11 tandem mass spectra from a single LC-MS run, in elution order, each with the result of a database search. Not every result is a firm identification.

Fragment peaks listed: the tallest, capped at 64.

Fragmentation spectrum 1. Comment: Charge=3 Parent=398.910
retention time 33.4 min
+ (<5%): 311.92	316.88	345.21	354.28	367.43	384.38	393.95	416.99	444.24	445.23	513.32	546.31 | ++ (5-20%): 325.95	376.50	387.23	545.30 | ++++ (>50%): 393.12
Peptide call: [TMT6plex]-VPSHTVVAR
Confidence: 95%
Runners-up: nothing close
PTMs: a TMT 6/10/11-plex tag on the N-terminus
Fragment annotation:
y3 345.21
p-H2O 3+ 393.12
y4 444.24
b3 513.32
y5 545.30

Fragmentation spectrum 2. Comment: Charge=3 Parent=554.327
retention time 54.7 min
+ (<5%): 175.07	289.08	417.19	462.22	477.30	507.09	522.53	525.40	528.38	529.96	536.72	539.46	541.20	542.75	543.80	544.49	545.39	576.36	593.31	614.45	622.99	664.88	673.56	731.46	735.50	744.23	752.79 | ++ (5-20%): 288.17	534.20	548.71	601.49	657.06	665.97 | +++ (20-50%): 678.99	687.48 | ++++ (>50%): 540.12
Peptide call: unidentified

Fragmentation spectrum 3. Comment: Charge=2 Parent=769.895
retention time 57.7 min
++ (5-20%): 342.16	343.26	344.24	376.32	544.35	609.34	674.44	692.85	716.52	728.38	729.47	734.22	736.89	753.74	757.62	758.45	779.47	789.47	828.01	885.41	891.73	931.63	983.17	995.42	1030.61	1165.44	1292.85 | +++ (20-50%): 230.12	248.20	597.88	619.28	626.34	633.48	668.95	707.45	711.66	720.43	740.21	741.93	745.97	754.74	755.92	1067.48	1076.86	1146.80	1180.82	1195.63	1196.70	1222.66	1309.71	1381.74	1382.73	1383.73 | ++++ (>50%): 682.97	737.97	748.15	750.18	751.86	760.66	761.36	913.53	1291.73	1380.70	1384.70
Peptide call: [TMT6plex]-SGGSTMYPGLPSR
Confidence: 99%
Runners-up: nothing close
PTMs: a TMT 6/10/11-plex tag on the N-terminus
Fragment annotation:
y3-NH3 342.16
y6-NH3 609.34
b5 619.28
y6 626.34
b6 750.18
p-H2O 2+ 760.66
y7 789.47
a7 885.41
b7 913.53
b9 1067.48
y11 1165.44
b10 1180.82
y12 1222.66

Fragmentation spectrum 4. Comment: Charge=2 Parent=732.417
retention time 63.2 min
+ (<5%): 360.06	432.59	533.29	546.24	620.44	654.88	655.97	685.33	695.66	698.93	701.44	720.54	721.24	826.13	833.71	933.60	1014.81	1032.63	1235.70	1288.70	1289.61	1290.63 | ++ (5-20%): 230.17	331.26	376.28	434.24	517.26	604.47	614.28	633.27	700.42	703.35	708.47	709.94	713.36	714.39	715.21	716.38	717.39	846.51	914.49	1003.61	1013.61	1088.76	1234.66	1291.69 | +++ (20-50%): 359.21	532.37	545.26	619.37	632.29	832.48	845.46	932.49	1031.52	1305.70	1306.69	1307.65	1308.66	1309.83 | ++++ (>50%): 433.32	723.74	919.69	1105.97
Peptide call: [TMT6plex]-EWSVNSVGK[TMT6plex]
Confidence: 99%
Runners-up: nothing close
PTMs: a TMT 6/10/11-plex tag on the N-terminus and a TMT 6/10/11-plex tag on K9
Fragment annotation:
a1 331.26
b1 359.21
b1 M+1 360.06
y1 376.28
y2 433.32
y2 M+1 434.24
a2 517.26
y3 532.37
y3 M+1 533.29
b2 545.26
b2 M+1 546.24
a3 604.47
b3-H2O 614.28
y4 619.37
y4 M+1 620.44
b3 632.29
b3 M+1 633.27
b4-H2O 713.36
y5-NH3 716.38
p-H2O 2+ 723.74
y6 832.48
b5 845.46
b5 M+1 846.51
b6-H2O 914.49
y7 919.69
b6 932.49
b6 M+1 933.60
a7 1003.61
b7-H2O 1013.61
b7 1031.52
b7 M+1 1032.63

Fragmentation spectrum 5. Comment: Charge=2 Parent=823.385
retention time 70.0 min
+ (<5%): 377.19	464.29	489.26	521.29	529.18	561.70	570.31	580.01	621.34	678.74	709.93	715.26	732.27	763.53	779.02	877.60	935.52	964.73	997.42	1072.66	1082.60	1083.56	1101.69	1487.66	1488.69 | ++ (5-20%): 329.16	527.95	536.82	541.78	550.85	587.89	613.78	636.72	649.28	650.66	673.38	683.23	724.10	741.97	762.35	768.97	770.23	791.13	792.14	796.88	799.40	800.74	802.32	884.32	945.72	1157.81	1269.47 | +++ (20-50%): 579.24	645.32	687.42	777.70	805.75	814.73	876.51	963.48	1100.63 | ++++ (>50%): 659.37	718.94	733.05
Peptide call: [TMT6plex]-FSGQLNSHGC[Carbamidomethyl]FY
Confidence: 99%
Runners-up: nothing close
PTMs: a TMT 6/10/11-plex tag on the N-terminus and carbamidomethylation on C10
Fragment annotation:
y2 329.16
b1 377.19
b2 464.29
y3 489.26
b3 521.29
b8 2+ 550.85
b9 2+ 579.24
a4 621.34
b4 649.28
b10 2+ 659.37
y5 683.23
b11 2+ 733.05
b5 762.35
b5 M+1 763.53
y6 770.23
p-H2O 2+ 814.73
b6 876.51
b6 M+1 877.60
y7 884.32
a7 935.52
b7 963.48
y8 997.42
b8-H2O 1082.60
b8 1100.63
b8 M+1 1101.69
y11 1269.47

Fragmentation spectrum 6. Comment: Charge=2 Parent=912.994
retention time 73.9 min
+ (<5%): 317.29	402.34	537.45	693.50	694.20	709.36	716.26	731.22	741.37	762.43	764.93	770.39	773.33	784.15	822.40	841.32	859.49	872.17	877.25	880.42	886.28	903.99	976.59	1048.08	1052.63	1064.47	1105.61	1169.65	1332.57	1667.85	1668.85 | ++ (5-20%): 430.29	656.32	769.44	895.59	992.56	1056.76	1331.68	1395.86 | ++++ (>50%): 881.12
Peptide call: [TMT6plex]-SLPELPGEYSM[Oxidation]K[TMT6plex]
Confidence: 70%
Runners-up: nothing close
Fragment annotation:
b1 317.29
b2 430.29
b4 656.32
b5 769.44
b5 M+1 770.39
a7 895.59
p-H2O 2+ 903.99
b8 1052.63
y7 1056.76
y8 1169.65
y10 1395.86

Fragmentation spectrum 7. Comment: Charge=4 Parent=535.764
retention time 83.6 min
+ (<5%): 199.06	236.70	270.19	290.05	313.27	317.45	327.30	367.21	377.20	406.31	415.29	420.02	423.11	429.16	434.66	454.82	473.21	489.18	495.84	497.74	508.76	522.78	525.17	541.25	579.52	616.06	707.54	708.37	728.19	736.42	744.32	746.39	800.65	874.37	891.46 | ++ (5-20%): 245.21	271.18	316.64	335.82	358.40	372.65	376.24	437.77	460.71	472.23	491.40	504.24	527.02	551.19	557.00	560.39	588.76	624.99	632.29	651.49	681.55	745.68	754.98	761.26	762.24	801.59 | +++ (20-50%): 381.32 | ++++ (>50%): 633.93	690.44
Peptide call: [TMT6plex]-QNC[Carbamidomethyl]ELFEQLGEYK[TMT6plex] + an aluminium ion in place of three protons (+23.958 Da) (site open)
Confidence: 90%
Runners-up: nothing close
Fragment annotation:
y1 376.24
y1 M+1 377.20
b4 2+ 381.32
b5 2+ 437.77
b2 472.23
b2 M+1 473.21
y7 2+ 560.39
b3 632.29
y8 2+ 633.93
b8 2+ or y3-NH3 651.49
y9-H2O 2+ 681.55
y9 2+ 690.44
b4-NH3 744.32
y10 2+ 754.98
b4 761.26
b4 M+1 762.24
b5 874.37

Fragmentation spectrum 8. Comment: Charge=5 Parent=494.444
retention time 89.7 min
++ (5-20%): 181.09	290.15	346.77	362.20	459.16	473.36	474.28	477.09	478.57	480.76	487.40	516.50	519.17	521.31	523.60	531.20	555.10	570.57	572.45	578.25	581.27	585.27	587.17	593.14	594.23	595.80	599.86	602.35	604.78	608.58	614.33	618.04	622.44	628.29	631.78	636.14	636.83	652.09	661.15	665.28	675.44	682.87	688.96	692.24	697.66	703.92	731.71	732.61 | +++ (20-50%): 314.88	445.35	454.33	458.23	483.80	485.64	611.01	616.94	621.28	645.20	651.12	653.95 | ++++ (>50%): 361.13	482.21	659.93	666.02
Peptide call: unidentified

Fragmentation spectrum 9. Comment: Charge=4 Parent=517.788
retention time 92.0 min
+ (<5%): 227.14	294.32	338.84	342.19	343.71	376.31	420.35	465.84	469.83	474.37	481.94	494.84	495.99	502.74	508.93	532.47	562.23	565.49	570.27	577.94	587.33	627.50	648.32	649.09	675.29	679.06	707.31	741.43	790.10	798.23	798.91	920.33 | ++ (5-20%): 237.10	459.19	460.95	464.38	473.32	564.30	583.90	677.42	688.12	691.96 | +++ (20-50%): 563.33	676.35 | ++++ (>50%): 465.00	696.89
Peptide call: [TMT6plex]-VYALPEDLVEVNPK[TMT6plex] plus an aluminium ion in place of three protons (+23.958 Da), site not determined
Confidence: 90%
Runners-up: nothing close
Fragment annotation:
y2 2+ 237.10
y5 2+ 420.35
a2 464.38
y6 2+ 469.83
y2 473.32
y2 M+1 474.37
b3 563.33
b3 M+1 564.30
y8 2+ 583.90
b4 676.35
b4 M+1 677.42
b10 2+ 691.96
y10 2+ 696.89
b11 2+ 741.43

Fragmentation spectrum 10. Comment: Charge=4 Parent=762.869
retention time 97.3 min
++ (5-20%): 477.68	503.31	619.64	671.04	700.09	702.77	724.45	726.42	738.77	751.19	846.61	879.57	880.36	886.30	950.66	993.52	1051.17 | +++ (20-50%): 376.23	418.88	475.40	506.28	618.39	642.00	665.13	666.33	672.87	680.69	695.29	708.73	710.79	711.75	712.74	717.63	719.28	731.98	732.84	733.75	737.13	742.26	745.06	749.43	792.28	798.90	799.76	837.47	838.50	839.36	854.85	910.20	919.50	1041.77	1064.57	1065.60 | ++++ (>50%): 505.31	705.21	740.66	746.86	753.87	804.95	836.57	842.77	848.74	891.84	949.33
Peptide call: [TMT6plex]-LC[Carbamidomethyl]YVALDFEQEM[Oxidation]ATAASSSSLEK[TMT6plex] plus an aluminium ion in place of three protons (+23.958 Da), site not determined
Confidence: 90%
Runners-up: nothing close
Fragment annotation:
y1 376.23
b2 503.31
y2 505.31
y2 M+1 506.28
y3 618.39
b3 666.33
b5 836.57
b5 M+1 837.47
y14 2+ 854.85
y6 879.57
y15 2+ 919.50
b7 1064.57
b7 M+1 1065.60

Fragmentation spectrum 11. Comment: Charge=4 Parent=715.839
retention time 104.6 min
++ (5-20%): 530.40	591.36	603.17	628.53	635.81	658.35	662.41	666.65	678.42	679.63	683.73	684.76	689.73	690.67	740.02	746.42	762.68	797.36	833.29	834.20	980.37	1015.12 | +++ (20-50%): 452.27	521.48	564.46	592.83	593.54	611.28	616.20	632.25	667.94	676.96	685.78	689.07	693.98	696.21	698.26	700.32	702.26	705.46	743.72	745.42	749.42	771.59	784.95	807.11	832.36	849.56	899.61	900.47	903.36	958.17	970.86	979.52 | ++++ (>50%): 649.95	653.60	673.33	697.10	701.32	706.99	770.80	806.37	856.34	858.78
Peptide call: [TMT6plex]-LNEDMAC[Carbamidomethyl]SVAGITSDANVLTNELR + a calcium ion in place of two protons (+37.947 Da) (site open)
Confidence: 90%
Runners-up: nothing close
Fragment annotation:
y5 632.25
y12 2+ 685.78
b4 701.32
b4 M+1 702.26
y6 745.42
y6 M+1 746.42
y14 2+ 770.80
y15 2+ 806.37
b5 832.36
b5 M+1 833.29
y16 2+ 856.34
y17 2+ 899.61
b6 903.36
y18 2+ 979.52
y19 2+ 1015.12

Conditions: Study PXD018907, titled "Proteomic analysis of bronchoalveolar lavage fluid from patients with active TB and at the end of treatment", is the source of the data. Sample species: Homo sapiens. Conditions of this sample: material: bronchoalveolar lavage fluid supernatant; mixed groups: active TB pretreatment and end of treatment in one TMT set; extract: albumin and IgG depleted, C18 StageTip fractionated peptides; fraction: fraction 5. The enzyme used for digestion was trypsin. The measurements used Orbitrap Fusion Lumos as the mass spectrometer and CID for fragmentation. MS2 resolution: low (0.5 m/z tolerance).